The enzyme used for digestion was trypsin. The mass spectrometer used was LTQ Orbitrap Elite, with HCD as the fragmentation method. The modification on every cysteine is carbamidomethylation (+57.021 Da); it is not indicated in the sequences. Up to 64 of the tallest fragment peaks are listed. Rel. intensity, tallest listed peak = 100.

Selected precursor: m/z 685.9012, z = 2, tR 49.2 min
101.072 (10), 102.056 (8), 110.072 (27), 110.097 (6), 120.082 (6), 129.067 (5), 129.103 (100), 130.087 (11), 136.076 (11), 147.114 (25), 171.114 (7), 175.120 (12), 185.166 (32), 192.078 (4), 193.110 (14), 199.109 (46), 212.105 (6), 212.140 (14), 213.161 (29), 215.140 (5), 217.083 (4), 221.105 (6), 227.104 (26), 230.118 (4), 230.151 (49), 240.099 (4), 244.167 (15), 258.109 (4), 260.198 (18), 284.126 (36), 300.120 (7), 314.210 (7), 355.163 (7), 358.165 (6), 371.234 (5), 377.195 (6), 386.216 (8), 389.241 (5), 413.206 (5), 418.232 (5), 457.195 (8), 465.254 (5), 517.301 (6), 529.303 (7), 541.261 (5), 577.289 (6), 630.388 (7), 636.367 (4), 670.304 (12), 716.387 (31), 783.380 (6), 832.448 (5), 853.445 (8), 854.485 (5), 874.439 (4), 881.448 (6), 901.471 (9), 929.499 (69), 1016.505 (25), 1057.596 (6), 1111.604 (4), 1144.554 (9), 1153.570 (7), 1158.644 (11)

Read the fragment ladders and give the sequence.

With m/z 685.9012 and charge 2+, the precursor has a neutral mass of 1369.788 Da.

For the y series, read from the C-terminus and start from water plus a proton (19.018):
y1 147.114: +128.096 = K
y2 260.198: +113.084 = L/I
y3 389.241: +129.043 = E
y4 517.301: +128.060 = Q
y5 630.388: +113.087 = L/I
y7 832.448: +202.060 = a gap that may be A + M, or D + S (this step gives no order)
y8 929.499: +97.051 = P
y9 1057.596: +128.097 = K
y10 1158.644: +101.048 = T
Spacing between the final y ion and MH+: 212.15 = a gap that may be L/I + V (this step gives no order)

b series | from N-terminus | start H+ (1.007):
b2 213.161: +212.154 = a gap that may be L/I + V (this step gives no order)
b3 314.210: +101.049 = T
b 1111.604: +797.394 = residues left unassigned
Delta mass, final b ion to full peptide (MH+ minus water): 241.18 = a gap that may be K + L/I (this step gives no order)

These singly charged ions give only part of the sequence: <212.154>TKP<202.060>LQELK. Read L as L or I.

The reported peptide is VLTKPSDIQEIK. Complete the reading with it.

212.154 = VL (calculated 212.152)
202.060 = SD (calculated 202.059)
Calculated mass 1369.782 Da; observed 1369.788 Da.

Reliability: confident
Annotated peaks:
101.072 Imm-Q
102.056 Imm-E
129.103 y1-H2O
130.087 y1-NH3
147.114 y1
185.166 a2
213.161 b2
260.198 y2
300.120 int(PSD)
314.210 b3
371.234 y3-H2O
389.241 y3
413.206 int(PSDI)
465.254 y8++
517.301 y4
529.303 y9++
541.261 int(PSDIQ)
630.388 y5
636.367 y11++
670.304 int(PSDIQE)
832.448 y7
929.499 y8
1057.596 y9
1111.604 b10
1158.644 y10